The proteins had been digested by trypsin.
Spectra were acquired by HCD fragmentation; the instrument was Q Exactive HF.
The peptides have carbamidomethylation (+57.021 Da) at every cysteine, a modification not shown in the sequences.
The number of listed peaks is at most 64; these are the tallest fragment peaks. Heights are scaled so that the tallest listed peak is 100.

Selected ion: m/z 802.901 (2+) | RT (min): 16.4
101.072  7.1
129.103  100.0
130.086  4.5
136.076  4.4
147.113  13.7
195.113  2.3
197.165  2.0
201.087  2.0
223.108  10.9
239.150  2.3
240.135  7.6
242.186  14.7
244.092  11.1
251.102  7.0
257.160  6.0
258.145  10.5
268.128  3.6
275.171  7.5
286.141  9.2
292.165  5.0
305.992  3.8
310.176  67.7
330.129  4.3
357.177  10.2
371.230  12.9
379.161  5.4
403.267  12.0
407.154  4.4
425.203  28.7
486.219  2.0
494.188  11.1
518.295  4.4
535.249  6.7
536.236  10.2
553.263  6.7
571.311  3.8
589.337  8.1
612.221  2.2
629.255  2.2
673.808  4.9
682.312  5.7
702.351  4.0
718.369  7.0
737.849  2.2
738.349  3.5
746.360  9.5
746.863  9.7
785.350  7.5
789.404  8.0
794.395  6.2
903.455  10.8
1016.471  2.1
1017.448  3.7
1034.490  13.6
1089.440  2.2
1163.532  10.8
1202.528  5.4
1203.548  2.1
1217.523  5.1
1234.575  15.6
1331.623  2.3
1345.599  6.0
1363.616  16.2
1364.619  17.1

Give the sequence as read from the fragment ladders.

For the precursor at m/z 802.901 in charge state 2+, the neutral mass is 1603.787 Da.

y ladder, starting at 19.018 for water plus a proton, read from the C-terminus:
y1 147.113: +128.095 = K
y2 275.171: +128.058 = Q
y3 403.267: +128.096 = K
y4 518.295: +115.028 = D
y5 589.337: +71.042 = A
y6 718.369: +129.032 = E
y7 789.404: +71.035 = A
y8 903.455: +114.051 = N
y9 1034.490: +131.035 = M
y10 1163.532: +129.042 = E
y11 1234.575: +71.043 = A
y12 1363.616: +129.041 = E
What remains between the final y ion and the whole peptide (MH+)? 241.18 = possibly K + L/I (order not shown)

b ions in order from the N-terminus, measured from a proton (1.007):
b2 242.186: +241.179 = possibly K + L/I (order not shown)
b3 371.230: +129.044 = E
b5 571.311: +200.081 = possibly A + E (order not shown)
b6 702.351: +131.040 = M
b ion 1016.471: +314.120 = possibly Q + W (order not shown)
b ion 1202.528: +186.057 = possibly A + D, or E + G (order not shown)
(MH+ - H2O) less the final b ion: 384.26 = a gap, not read here

These steps get as far as <241.179>EAEMNAEADKQK, leaving the gaps open.

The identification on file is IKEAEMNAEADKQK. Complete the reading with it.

IK weighs 241.179, for the gap of 241.179.
Whole peptide: calculated 1603.788 Da, measured 1603.787.

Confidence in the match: secure, 99%
Peak labels: {"101.072": "Q immonium", "129.103": "y1-H2O+", "130.086": "y1-NH3+", "147.113": "y1+", "242.186": "b2+", "257.160": "y2-H2O+", "258.145": "y2-NH3+", "275.171": "y2+", "330.129": "internal EAE", "371.230": "b3+", "403.267": "y3+", "518.295": "y4+", "535.249": "b10-H2O++", "571.311": "b5+", "589.337": "y5+", "673.808": "y12-NH3++", "682.312": "y12++", "702.351": "b6+", "718.369": "y6+", "737.849": "y13-NH3++", "738.349": "y13-NH3++ isotope", "746.360": "y13++", "746.863": "y13++ isotope", "789.404": "y7+", "794.395": "p-NH3++", "903.455": "y8+", "1016.471": "b9+", "1034.490": "y9+", "1163.532": "y10+", "1202.528": "b11+", "1234.575": "y11+", "1345.599": "y12-H2O+", "1363.616": "y12+", "1364.619": "y12+ isotope"}